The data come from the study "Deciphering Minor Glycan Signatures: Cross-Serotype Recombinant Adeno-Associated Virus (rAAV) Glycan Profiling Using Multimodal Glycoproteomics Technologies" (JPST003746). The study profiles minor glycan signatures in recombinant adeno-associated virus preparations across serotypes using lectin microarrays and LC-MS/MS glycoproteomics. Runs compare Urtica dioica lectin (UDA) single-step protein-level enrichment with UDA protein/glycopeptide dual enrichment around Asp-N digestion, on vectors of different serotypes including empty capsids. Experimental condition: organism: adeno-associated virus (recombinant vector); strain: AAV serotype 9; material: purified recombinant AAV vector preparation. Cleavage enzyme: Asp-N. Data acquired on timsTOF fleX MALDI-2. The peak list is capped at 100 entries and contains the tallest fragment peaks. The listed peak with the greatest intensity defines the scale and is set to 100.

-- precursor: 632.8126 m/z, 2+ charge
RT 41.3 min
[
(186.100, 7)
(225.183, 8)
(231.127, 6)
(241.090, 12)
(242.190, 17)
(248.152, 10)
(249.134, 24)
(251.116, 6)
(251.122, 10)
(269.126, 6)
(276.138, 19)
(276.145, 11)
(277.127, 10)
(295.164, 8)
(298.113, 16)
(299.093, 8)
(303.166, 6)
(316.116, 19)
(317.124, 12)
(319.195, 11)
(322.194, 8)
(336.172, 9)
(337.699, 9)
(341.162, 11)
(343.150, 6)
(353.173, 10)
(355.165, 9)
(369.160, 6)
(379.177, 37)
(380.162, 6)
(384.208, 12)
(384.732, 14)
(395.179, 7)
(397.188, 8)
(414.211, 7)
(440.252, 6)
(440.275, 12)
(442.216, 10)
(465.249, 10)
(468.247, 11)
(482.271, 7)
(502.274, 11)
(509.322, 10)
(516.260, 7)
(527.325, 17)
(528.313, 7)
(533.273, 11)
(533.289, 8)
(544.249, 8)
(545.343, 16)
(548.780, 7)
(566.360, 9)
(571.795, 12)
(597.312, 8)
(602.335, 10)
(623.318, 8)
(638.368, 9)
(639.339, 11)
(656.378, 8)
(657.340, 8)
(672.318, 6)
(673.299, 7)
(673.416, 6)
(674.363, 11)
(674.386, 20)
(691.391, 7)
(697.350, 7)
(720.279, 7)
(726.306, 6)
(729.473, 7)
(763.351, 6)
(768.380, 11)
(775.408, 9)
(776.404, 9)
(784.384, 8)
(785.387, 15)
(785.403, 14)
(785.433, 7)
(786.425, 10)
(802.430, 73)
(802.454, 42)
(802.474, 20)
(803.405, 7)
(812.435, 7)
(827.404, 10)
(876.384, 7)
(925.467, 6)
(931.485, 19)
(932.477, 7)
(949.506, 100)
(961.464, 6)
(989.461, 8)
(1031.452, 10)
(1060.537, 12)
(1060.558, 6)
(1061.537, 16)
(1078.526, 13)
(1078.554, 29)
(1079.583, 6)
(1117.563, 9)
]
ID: DAEFQERLKE (prob. 99%)
PTMs: none; Formula: C54H85N15O20; Calculated monoisotopic mass: 1263.6095 Da; Mass error: +0.9 ppm; Matched intensity: 33%; Backbone bonds with an ion: 8 of 9; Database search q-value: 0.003; Measured neutral mass: 1263.611 Da; Order taken from the database: D1-A2
Peak identities: y4 = 545.343, y5 = 674.386, y5++ = 337.699, y6 = 802.430, y7 = 949.506, y8 = 1078.554, b3 = 316.116, b6 = 720.279, b7 = 876.384, b8 = 989.461, b9 = 1117.563, y4-H2O = 527.325, y4-NH3 = 528.313, y5-H2O = 656.378, y6-NH3 = 785.403, y7-H2O = 931.485, y7-NH3 = 932.477, y8-H2O = 1060.537, y8-NH3 = 1061.537, int. QER = 414.211